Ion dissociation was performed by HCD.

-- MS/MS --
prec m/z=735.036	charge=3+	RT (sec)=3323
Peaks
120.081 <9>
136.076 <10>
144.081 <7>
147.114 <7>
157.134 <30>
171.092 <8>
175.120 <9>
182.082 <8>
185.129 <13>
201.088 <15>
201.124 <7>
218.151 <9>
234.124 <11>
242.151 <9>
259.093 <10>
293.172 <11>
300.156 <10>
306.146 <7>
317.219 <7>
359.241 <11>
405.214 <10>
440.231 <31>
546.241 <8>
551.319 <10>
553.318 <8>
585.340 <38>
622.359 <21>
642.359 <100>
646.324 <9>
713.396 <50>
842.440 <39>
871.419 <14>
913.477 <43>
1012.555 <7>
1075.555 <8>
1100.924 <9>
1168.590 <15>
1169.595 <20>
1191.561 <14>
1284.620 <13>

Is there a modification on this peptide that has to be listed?
No reportable modification.

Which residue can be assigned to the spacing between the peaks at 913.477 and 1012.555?
Spacing 99.078 -> valine (V), residue mass 99.068.

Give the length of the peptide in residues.
Residue count: 21.

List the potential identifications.
LSSWATSSIEEVAEAGPEALR, probability 99%

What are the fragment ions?
y6 = 642.359; y7 = 713.396; y9 = 913.477; y8 = 842.440; y5 = 585.340; int. AL-CO = 157.134; int. AE = 201.088; b11 = 1191.561; int. AL = 185.129; y3 = 359.241; y5++ = 293.172; int. EVA = 300.156; int. EE = 259.093; b6 = 646.324; y1 = 175.120; y10 = 1012.555; b2 = 201.124